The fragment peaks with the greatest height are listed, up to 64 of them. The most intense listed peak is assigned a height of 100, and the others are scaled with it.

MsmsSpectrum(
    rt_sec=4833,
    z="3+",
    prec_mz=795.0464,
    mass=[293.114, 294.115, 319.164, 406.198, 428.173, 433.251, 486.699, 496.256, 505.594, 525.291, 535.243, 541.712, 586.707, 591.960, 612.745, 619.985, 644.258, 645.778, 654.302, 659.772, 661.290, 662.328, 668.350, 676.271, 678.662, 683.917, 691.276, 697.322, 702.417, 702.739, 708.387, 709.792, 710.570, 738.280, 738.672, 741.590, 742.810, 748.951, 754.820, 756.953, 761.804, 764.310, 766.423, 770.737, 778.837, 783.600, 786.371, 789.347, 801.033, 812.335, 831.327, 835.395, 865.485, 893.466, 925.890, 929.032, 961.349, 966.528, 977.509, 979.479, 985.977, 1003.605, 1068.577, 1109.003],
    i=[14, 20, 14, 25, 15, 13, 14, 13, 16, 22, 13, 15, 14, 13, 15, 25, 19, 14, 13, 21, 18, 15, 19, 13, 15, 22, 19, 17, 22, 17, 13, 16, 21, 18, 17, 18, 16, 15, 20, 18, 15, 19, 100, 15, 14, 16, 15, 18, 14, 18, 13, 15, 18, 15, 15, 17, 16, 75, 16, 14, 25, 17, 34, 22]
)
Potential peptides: {"YELYQDQDNFTTVVM[Oxidation]LPYK": "90%"}
Modifications: oxidation on M15 | Precursor error: +3.5 ppm | Cleavages seen: 7 of 18 | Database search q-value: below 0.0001 | Neutral mass: 2382.117 Da | Residues whose order the peaks leave open: Y1-E2, Y4-Q5, Q7-T11, V14-K19
Fragment ions: 293.114 is b2, 406.198 is b3, 433.251 is y7++, 525.291 is y9-H2O++, 697.322 is b5, 702.417 is y6-CH4SO, 766.423 is y6, 812.335 is b6, 835.395 is y14-NH3++, 865.485 is y7, 966.528 is y8

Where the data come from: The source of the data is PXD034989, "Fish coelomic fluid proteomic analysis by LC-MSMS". The digest was prepared with trypsin. The mass spectrometer used for acquisition was timsTOF Pro.